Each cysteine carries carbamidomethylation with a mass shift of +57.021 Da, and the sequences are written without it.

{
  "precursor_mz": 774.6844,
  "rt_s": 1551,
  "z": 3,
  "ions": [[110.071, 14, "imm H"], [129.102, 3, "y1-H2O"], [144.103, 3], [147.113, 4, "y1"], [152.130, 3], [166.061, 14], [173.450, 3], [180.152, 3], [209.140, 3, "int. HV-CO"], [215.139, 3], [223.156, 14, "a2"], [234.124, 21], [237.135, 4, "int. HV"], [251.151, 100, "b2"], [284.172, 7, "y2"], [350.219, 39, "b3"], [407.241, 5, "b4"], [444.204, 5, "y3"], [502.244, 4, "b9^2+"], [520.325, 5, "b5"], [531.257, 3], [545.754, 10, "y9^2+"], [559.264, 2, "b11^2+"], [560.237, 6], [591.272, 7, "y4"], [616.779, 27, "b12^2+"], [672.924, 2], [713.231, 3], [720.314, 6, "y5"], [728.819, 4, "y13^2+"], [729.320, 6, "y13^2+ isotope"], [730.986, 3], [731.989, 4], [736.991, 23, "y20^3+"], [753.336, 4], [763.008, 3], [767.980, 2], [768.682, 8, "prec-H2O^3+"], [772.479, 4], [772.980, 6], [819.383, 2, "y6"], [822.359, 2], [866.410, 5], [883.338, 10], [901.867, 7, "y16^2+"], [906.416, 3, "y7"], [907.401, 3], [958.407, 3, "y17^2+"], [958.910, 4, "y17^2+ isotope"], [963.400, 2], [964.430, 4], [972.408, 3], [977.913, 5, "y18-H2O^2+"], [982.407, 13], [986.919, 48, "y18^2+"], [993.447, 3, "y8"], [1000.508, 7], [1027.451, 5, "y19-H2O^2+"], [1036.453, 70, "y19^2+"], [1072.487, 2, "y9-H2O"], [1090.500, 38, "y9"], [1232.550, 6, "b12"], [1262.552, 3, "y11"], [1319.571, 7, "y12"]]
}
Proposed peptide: LHVGICGEHGGDPSSVEFCHK
Confidence in the match: 0.99
Not ruled out: none close
PTMs: only the fixed ones; Elemental formula: C98H148N30O32S2; Calculated monoisotopic mass: 2321.0317 Da; Matched intensity: 78%; Bond coverage: 18 of 20; Order not fixed by the main ion series: C6-E8

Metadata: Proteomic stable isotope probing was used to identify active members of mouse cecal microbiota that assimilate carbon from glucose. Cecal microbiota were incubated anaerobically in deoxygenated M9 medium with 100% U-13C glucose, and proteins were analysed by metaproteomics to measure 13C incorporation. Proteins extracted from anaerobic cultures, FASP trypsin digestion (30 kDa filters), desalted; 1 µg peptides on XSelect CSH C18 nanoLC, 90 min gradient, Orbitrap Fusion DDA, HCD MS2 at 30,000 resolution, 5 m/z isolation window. Digestion enzyme: trypsin. Instrument used: Orbitrap Fusion Lumos. Fragmentation used: HCD.